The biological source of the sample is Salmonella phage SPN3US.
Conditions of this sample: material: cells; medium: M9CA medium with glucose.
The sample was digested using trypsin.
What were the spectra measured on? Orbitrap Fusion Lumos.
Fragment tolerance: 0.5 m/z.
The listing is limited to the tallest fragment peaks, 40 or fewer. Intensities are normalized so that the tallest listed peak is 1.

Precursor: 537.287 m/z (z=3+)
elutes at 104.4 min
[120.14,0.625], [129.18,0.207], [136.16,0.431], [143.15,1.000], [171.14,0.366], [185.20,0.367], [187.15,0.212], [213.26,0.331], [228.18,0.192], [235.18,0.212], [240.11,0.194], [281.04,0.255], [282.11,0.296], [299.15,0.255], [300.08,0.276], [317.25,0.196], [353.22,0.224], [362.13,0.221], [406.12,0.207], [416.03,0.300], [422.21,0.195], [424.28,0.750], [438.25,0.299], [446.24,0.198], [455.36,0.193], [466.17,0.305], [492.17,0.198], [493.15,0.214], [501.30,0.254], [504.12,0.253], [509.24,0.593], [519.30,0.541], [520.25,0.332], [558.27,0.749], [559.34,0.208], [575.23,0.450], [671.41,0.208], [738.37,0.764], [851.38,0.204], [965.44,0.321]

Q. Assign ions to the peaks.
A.
120.14	imm F
129.18	y1-H2O
136.16	imm Y
143.15	a2
171.14	b2
228.18	y2-H2O
299.15	y3-H2O
300.08	y3-NH3
317.25	y3
446.24	y4
509.24	b9-H2O++
575.23	y5
738.37	y6
851.38	y7
965.44	y8

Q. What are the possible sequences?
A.
#1 GIVDFLNLYEEAVK, 0.99

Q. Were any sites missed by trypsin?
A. There are none.

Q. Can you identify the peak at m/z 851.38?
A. The ion at m/z 851.38 is y7, corresponding to the last 7 residues (LYEEAVK), charge 1+.